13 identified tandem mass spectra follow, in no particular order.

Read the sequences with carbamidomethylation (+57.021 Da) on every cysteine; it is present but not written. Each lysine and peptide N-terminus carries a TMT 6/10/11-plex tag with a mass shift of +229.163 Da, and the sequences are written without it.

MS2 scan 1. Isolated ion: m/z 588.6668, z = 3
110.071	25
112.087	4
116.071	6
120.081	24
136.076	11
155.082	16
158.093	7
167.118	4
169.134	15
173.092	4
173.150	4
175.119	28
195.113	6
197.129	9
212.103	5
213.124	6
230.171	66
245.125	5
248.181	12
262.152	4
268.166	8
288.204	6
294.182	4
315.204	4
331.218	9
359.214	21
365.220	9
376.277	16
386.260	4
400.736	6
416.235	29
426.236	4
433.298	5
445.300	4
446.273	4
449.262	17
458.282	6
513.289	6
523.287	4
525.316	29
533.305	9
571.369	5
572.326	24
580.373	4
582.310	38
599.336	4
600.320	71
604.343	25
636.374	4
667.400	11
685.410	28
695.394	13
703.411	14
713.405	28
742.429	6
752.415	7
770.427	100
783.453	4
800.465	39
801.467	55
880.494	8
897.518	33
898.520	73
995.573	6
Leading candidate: EGPSLGPPPVASALSR [very high]
Chemical formula: C75[13C]4H131N20[15N]O24
Backbone bonds with an ion: 14 of 15
Source protein: E3 ubiquitin-protein ligase BRE1B (RNF40, O75150)
Fragment assignments: 112.087 imm(R-17), 155.082 internal GP, 158.093 y1-17, 167.118 internal PP-28, 169.134 internal PV-28, 175.119 y1, 195.113 internal PP, 197.129 internal PV, 230.171 tag ion, 245.125 y2-17, 262.152 y2, 268.166 internal LGP, 294.182 internal PPV, 331.218 a1, 359.214 b1, 365.220 internal LGPP, 400.736 y8^2+, 416.235 b2, 426.236 internal PVASA, 446.273 y4, 449.262 y9^2+, 513.289 b3, 523.287 internal PPVASA, 533.305 y5, 572.326 a4, 582.310 b4-18, 600.320 b4, 604.343 y6, 685.410 a5, 695.394 b5-18, 703.411 y7, 713.405 b5, 742.429 a6, 752.415 b6-18, 770.427 b6, 800.465 y8, 880.494 y9-17, 897.518 y9

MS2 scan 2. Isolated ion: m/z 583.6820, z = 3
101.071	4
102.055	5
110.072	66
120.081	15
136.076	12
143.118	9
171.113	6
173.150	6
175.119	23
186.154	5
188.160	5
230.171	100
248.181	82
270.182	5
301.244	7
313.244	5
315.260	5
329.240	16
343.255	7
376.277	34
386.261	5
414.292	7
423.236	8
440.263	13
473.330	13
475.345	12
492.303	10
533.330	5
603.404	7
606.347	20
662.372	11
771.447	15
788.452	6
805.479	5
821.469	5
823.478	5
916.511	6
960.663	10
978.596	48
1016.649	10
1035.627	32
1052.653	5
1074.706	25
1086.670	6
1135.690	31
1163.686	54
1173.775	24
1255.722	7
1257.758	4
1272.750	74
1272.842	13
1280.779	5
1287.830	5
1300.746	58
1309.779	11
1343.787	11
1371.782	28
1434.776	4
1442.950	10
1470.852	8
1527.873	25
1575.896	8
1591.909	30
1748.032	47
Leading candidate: IAIEDPYSVKR [high]
Chemical formula: C74[13C]8H135N17[15N]2O22
Backbone bonds with an ion: 4 of 10
Source protein: Terminal uridylyltransferase 7 (TUT7, Q5VYS8)
Fragment assignments: 102.055 imm(E), 136.076 imm(Y), 175.119 y1, 230.171 tag ion, 315.260 a1, 343.255 b1, 414.292 b2, 771.447 b5, 978.596 y6

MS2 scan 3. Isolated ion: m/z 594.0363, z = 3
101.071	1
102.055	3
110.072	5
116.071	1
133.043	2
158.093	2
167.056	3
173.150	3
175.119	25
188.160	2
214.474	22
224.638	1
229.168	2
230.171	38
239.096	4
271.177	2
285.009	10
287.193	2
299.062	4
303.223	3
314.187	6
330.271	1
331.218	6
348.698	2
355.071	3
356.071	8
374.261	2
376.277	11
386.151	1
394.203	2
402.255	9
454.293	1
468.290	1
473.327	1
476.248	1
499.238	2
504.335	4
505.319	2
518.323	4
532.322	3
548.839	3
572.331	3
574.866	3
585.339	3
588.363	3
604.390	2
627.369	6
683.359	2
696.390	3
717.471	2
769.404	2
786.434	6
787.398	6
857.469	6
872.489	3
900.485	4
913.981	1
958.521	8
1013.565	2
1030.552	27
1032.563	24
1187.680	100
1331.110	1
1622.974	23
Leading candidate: GYKQQLVEK [high]
Chemical formula: C73[13C]12H141N16[15N]3O21
Backbone bonds with an ion: 6 of 8
Source protein: Cell division cycle and apoptosis regulator protein 1 (CCAR1, Q8IX12)
Fragment assignments: 101.071 imm(Q), 102.055 imm(E), 230.171 tag ion, 287.193 b1, 376.277 y1, 468.290 b4^2+, 505.319 y2, 532.322 b5^2+, 588.363 parent-17^3+, 604.390 y3, 717.471 y4

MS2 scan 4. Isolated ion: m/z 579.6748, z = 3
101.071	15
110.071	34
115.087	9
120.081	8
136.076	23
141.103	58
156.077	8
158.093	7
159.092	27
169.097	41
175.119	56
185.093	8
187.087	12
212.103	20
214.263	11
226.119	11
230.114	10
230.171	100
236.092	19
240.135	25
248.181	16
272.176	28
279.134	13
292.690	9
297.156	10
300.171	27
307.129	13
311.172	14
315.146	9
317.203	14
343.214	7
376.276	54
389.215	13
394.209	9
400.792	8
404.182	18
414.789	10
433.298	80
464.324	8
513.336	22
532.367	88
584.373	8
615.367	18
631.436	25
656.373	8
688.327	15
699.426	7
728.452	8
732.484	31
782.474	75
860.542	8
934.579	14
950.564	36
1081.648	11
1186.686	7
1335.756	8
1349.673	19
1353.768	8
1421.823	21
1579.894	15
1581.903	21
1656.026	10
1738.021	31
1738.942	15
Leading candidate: SPYKFPSSPLR [high]
Chemical formula: C76[13C]8H131N17[15N]2O20
Backbone bonds with an ion: 4 of 10
Source protein: Retinoblastoma-associated protein (RB1, P06400)
Fragment assignments: 120.081 imm(F), 136.076 imm(Y), 158.093 y1-17, 175.119 y1, 230.171 tag ion, 317.203 b1, 656.373 y6, 934.579 b4, 1081.648 b5

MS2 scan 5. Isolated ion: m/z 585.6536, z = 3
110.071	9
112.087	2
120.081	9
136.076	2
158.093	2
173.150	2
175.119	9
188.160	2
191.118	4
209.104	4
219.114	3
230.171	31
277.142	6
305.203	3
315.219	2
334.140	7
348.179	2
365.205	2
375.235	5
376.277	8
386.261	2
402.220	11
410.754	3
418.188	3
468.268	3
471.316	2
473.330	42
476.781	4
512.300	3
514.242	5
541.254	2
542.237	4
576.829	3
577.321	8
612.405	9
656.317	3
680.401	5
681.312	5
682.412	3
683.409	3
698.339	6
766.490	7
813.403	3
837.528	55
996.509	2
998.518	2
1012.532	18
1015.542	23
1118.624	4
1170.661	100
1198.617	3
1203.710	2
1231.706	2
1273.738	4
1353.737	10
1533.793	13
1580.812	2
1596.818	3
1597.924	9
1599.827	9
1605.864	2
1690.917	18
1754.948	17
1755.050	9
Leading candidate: GDGTGGKSIYGER [high]
Chemical formula: C69[13C]8H125N19[15N]2O25
Backbone bonds with an ion: 4 of 12
Source protein: Peptidyl-prolyl cis-trans isomerase B (PPIB, P23284)
Fragment assignments: 112.087 imm(R-17), 136.076 imm(Y), 158.093 y1-17, 175.119 y1, 230.171 tag ion, 402.220 b2, 656.317 b6-18, 1118.624 b8, 1203.710 a9, 1231.706 b9, 1353.737 y11, 1754.948 parent

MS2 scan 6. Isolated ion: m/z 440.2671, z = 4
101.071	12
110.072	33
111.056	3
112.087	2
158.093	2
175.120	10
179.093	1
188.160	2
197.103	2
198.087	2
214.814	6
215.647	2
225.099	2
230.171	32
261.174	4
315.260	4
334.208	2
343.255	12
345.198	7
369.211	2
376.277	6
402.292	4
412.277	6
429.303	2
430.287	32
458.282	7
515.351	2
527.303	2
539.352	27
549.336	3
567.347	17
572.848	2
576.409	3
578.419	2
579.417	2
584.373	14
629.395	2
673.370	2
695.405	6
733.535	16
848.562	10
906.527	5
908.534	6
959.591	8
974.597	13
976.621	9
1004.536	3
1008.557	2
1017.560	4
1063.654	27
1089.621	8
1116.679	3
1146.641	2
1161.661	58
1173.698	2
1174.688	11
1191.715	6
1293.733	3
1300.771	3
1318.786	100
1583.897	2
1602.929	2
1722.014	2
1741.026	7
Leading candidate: ISHQSQDKK [very high]
Chemical formula: C68[13C]12H135N18[15N]3O22
Backbone bonds with an ion: 8 of 8
Source protein: 14 kDa phosphohistidine phosphatase (PHPT1, Q9NRX4)
Fragment assignments: 101.071 imm(Q), 110.072 imm(H), 197.103 internal SH-28, 225.099 internal SH, 230.171 tag ion, 315.260 a1, 343.255 b1, 376.277 y1, 402.292 a2, 412.277 b2-18, 430.287 b2, 539.352 a3, 549.336 b3-18, 567.347 b3, 695.405 b4, 733.535 y2, 848.562 y3, 959.591 y4-17, 976.621 y4, 1063.654 y5, 1173.698 y6-18, 1174.688 y6-17, 1191.715 y6

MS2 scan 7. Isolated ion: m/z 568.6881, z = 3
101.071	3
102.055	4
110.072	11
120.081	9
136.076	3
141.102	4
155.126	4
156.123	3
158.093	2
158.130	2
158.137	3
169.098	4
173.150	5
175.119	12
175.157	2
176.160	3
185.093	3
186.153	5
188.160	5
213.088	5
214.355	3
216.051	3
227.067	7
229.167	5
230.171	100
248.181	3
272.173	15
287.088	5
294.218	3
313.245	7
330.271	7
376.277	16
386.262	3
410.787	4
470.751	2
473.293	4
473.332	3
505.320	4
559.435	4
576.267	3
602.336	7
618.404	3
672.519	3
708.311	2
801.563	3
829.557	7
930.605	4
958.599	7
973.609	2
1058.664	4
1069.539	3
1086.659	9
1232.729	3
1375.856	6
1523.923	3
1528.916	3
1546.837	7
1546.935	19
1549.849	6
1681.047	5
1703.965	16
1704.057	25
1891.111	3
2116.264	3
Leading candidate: KLEEQLEK [high]
Chemical formula: C68[13C]12H137N14[15N]3O22
Backbone bonds with an ion: 6 of 7
Source protein: Citron Rho-interacting kinase (CIT, O14578)
Fragment assignments: 101.071 imm(Q), 102.055 imm(E), 230.171 tag ion, 294.218 b1^2+, 376.277 y1, 505.320 y2, 559.435 a1, 618.404 y3, 672.519 a2, 801.563 a3, 829.557 b3, 930.605 a4, 958.599 b4, 1058.664 a5, 1086.659 b5, 1704.057 parent

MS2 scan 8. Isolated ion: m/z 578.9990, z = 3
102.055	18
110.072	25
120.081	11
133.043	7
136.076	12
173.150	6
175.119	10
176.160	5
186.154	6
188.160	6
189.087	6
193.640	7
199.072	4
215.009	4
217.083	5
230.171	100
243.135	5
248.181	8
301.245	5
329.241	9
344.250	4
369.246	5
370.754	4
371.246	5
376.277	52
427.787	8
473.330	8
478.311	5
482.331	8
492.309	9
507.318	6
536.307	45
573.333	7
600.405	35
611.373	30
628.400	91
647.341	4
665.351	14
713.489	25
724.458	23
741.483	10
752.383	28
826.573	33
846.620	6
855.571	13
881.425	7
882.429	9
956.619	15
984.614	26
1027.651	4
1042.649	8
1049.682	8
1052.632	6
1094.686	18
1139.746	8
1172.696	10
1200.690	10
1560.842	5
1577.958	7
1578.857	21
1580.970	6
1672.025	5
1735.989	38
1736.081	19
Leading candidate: RIEILESECK [very high]
Chemical formula: C69[13C]8H133N17[15N]2O23S
Backbone bonds with an ion: 8 of 9
Source protein: Protein Hook homolog 1 (HOOK1, Q9UJC3)
Fragment assignments: 102.055 imm(E), 133.043 imm(C(cam)), 189.087 internal ES-28, 193.640 b1^2+, 199.072 internal ES-18, 217.083 internal ES, 230.171 tag ion, 243.135 internal IE, 371.246 b4^2+, 376.277 y1, 427.787 b5^2+, 482.331 b2-17, 492.309 b6^2+, 536.307 y2, 600.405 a3, 611.373 b3-17, 628.400 b3, 647.341 y3-18, 665.351 y3, 713.489 a4, 724.458 b4-17, 741.483 b4, 752.383 y4, 881.425 y5, 1052.632 b7-18

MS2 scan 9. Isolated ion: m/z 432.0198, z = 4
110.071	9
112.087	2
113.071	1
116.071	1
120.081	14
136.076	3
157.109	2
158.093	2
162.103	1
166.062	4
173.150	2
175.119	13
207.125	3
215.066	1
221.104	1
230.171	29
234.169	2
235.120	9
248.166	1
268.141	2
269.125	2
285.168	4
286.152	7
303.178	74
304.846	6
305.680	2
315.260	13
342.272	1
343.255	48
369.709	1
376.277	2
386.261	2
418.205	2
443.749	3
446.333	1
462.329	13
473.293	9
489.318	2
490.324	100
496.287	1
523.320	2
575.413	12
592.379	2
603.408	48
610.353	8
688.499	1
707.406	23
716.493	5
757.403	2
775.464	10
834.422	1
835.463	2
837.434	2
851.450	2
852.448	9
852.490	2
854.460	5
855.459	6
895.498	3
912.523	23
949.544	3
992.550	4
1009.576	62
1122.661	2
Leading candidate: LFLLPHKDQR [very high]
Chemical formula: C75[13C]8H135N19[15N]2O18
Backbone bonds with an ion: 9 of 9
Source protein: FACT complex subunit SSRP1 (SSRP1, Q08945)
Fragment assignments: 110.071 imm(H), 112.087 imm(R-17), 120.081 imm(F), 157.109 y1-18, 158.093 y1-17, 175.119 y1, 207.125 internal PH-28, 230.171 tag ion, 235.120 internal PH, 285.168 y2-18, 286.152 y2-17, 303.178 y2, 304.846 y5^3+, 315.260 a1, 343.255 b1, 418.205 y3, 462.329 a2, 473.293 internal KD, 490.324 b2, 496.287 y6-18^2+, 575.413 a3, 592.379 internal PHK, 603.408 b3, 610.353 internal HKD, 688.499 a4, 707.406 internal PHKD, 716.493 b4, 775.464 y4, 835.463 internal PHKDQ, 895.498 y5-17, 912.523 y5, 992.550 y6-17, 1009.576 y6, 1122.661 y7

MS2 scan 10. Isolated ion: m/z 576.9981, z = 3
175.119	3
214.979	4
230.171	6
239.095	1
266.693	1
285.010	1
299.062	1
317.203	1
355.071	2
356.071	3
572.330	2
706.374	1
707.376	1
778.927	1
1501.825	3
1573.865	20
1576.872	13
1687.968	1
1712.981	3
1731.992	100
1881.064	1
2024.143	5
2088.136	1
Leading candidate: SFAGNLNTYKR [high]
Chemical formula: C72[13C]8H127N19[15N]2O21
Backbone bonds with an ion: 4 of 10
Source protein: ATP-dependent 6-phosphofructokinase, platelet type (PFKP, Q01813)
Fragment assignments: 175.119 y1, 230.171 tag ion, 266.693 y2^2+, 317.203 b1, 706.374 b5

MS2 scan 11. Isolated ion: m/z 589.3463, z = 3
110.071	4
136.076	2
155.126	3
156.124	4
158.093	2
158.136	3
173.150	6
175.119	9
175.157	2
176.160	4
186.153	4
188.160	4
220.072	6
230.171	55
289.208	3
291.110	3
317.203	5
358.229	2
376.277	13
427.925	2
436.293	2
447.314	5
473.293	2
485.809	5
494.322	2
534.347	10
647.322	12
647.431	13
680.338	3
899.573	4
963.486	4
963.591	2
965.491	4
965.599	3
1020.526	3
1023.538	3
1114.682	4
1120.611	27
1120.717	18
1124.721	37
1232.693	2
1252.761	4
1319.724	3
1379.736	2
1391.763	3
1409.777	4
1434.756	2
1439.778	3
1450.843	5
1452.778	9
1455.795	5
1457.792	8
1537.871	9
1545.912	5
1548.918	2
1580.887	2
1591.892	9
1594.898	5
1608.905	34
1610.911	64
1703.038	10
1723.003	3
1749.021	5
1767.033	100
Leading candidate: SGGTDKDISAK [high]
Chemical formula: C67[13C]12H135N16[15N]3O25
Backbone bonds with an ion: 6 of 10
Source protein: Dystonin (DST, Q03001)
Fragment assignments: 230.171 tag ion, 289.208 a1, 317.203 b1, 376.277 y1, 447.314 y2, 534.347 y3, 647.322 b5, 647.431 y4, 1232.693 b8, 1319.724 b9

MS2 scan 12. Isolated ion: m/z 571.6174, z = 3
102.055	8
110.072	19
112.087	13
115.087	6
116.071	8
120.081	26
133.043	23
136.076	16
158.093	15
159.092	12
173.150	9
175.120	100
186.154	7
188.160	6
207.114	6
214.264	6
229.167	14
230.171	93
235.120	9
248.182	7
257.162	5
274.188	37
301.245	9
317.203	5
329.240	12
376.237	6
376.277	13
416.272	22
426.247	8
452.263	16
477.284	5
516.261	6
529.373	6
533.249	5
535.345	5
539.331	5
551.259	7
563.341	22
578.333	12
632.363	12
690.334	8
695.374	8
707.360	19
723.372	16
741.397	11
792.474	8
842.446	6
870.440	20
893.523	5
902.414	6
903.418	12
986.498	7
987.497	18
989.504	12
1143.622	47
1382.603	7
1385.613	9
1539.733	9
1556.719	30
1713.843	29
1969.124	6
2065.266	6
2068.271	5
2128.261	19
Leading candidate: VSFCAPDRNFDR [very high]
Chemical formula: C71[13C]4H114N21[15N]O22S
Backbone bonds with an ion: 7 of 11
Source protein: Protein numb homolog (NUMB, P49757)
Fragment assignments: 112.087 imm(R-17), 120.081 imm(F), 133.043 imm(C(cam)), 158.093 y1-17, 175.120 y1, 230.171 tag ion, 301.245 a1, 329.240 b1, 416.272 b2, 533.249 y4-18, 535.345 a3, 551.259 y4, 563.341 b3, 690.334 y5-17, 695.374 a4, 707.360 y5, 723.372 b4, 902.414 y7-17

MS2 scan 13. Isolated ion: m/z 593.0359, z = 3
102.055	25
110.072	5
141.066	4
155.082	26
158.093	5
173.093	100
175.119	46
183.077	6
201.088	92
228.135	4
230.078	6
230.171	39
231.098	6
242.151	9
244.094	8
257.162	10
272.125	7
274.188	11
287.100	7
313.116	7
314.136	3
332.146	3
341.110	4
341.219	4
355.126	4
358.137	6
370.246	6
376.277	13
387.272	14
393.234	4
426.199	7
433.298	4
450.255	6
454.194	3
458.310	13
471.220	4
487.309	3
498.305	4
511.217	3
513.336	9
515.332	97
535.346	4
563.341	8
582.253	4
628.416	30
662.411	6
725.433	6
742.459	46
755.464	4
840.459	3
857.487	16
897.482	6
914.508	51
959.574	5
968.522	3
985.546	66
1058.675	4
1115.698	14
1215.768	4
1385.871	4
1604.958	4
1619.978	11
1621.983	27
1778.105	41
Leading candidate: YGLVGPNGKGK [high]
Chemical formula: C73[13C]12H140N17[15N]3O20
Backbone bonds with an ion: 7 of 10
Source protein: ATP-binding cassette sub-family F member 1 (ABCF1, Q8NE71)
Fragment assignments: 230.171 tag ion, 376.277 y1, 387.272 y3-17^2+, 393.234 b1, 433.298 y2, 450.255 b2, 535.346 a3, 563.341 b3, 662.411 b4, 1058.675 y6, 1115.698 y7

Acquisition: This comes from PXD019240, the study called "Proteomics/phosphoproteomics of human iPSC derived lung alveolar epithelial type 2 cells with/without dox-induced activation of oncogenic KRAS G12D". Taxonomy: Homo sapiens. Peptides were generated by digestion with trypsin. For these measurements the instrument was Q Exactive HF-X. Note that fragments of known charge are reported as if singly charged.